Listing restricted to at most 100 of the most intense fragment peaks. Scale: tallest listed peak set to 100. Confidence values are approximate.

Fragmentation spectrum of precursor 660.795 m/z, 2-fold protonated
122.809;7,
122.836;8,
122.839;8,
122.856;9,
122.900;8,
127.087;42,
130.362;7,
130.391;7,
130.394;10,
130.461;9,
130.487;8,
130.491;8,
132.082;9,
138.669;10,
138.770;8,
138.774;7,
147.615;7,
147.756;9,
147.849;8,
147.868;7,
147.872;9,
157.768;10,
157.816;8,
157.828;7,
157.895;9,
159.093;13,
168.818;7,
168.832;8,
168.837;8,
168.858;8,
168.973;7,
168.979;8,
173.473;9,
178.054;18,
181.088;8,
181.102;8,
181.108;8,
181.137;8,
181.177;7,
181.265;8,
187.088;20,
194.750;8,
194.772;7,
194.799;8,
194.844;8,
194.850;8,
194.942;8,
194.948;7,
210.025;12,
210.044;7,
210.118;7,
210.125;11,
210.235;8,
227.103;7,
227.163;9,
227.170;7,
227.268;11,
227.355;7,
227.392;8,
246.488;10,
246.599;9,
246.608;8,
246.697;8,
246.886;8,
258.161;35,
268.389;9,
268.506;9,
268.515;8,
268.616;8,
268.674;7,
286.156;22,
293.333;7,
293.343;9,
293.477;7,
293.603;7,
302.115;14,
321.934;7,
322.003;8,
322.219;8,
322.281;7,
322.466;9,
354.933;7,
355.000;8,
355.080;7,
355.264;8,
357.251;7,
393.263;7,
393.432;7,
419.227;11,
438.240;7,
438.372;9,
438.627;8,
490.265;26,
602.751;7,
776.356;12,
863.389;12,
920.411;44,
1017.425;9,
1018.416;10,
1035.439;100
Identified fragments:
  159.093 W immonium
  258.161 a(2)
  286.156 b(2)
  419.227 y(4)
  490.265 y(5)
  602.751 y(12)-NH3^2+
  776.356 y(8)
  863.389 y(9)
  920.411 y(10)
  1017.425 y(11)-H2O
  1018.416 y(11)-NH3
  1035.439 y(11)
Putative peptide: VWDGSNGDAGSQK [almost certain, 99%]
Molecular formula: C54H81N17O22
Calculated mass: 1319.5742 Da
Cleavages seen: 6 of 12
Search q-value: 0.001
Neutral mass: 1319.575 Da

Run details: Organism of origin: Candidatus Kuenenia stuttgartensis. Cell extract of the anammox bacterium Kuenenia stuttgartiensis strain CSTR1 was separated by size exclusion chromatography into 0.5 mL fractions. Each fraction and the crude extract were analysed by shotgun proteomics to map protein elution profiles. Sample details: run type: fraction series; strain: CSTR1; material: cell extract; extract: size exclusion fraction F4 (0.5 mL); fraction: F4. Protease used: trypsin. The measurements used Orbitrap Fusion as the mass spectrometer and HCD for fragmentation.